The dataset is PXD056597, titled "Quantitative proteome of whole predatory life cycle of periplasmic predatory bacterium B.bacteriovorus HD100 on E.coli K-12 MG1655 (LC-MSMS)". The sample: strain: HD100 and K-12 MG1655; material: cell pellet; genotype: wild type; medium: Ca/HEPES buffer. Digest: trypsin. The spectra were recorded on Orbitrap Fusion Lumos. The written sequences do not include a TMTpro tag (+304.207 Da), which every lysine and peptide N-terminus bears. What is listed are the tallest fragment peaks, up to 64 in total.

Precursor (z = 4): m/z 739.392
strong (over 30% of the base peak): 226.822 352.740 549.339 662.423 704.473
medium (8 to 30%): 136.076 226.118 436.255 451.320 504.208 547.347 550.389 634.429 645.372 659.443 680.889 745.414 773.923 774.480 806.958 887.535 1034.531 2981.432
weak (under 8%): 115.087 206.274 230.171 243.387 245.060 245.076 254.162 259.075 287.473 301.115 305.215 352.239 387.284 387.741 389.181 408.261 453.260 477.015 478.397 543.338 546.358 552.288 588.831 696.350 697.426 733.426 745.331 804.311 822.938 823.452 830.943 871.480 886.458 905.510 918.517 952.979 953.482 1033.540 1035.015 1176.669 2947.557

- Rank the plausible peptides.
  MLLPQYDENGEAIEVEDPRK (0.99)

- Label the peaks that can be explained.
  136.08 Imm-Y; 226.12 internal PQ; 245.08 internal DE; 254.16 internal PR; 301.12 internal ENG; 305.22 whole tag; 352.74 y3^2+; 389.18 internal PQY; 408.26 a1; 436.26 b1; 451.32 y1; 504.21 internal PQYD; 549.34 b2; 588.83 y7^2+; 634.43 a3; 645.37 y8^2+; 662.42 b3; 680.89 y9^2+; 704.47 y3; 745.41 y10^2+; 773.92 y11^2+; 830.94 y12^2+; 886.46 y13-H2O^2+; 887.54 b5; 952.98 y14^2+; 953.48 y14^2+ isotope

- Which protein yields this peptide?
  Segregation and condensation protein A (scpA, Q6MLN1), residues 72 to 91.